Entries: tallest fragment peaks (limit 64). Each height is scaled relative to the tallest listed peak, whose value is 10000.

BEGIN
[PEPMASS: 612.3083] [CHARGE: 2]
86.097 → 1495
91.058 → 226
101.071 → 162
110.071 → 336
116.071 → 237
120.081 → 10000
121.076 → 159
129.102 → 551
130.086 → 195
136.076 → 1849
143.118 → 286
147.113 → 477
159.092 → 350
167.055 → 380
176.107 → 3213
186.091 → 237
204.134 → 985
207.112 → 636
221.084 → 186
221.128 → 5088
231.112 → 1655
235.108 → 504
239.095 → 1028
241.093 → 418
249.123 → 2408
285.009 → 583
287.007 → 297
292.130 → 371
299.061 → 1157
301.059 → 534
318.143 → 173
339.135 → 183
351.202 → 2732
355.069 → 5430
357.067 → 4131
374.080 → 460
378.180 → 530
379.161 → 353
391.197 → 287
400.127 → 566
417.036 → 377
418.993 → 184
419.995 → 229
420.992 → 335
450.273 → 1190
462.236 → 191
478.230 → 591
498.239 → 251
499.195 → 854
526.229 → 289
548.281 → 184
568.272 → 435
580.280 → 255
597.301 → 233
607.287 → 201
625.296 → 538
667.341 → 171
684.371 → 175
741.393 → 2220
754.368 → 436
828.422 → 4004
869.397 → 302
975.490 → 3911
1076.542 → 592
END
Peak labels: 120.081 = immonium F, 129.102 = y1-H2O+, 130.086 = y1-NH3+, 136.076 = immonium Y, 147.113 = y1+, 204.134 = y2+, 207.112 = FS-CO internal, 221.128 = a2+, 231.112 = b2-H2O+, 235.108 = FS internal, 249.123 = b2+, 292.130 = FSG internal, 351.202 = y3+, 378.180 = b3-H2O+, 379.161 = SGAY internal, 391.197 = GAYV internal, 450.273 = y4+, 667.341 = y6-NH3+, 684.371 = y6+, 741.393 = y7+, 828.422 = y8+, 975.490 = y9+, 1076.542 = y10+
Putative peptide: FTFSGAYVFGK
Match confidence: near certain
Error: -0.2 ppm; Backbone bonds with an ion: 9 of 10; Neutral mass: 1222.602 Da; Residues whose order the peaks leave open: A6-Y7

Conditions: Biological source: Flavobacterium johnsoniae. Experimental condition: strain: CJ1827 (streptomycin-resistant derivative of ATCC 17061); material: cell lysate; medium: Casitone Yeast Extract (CYE); extract: anti-GFP co-immunoprecipitation after DSSO cross-linking. Peptides were generated by digestion with trypsin. The mass spectrometer was Q Exactive Plus. The peak lists were processed by MaxQuant, which moves fragments of known charge to their 1+ m/z.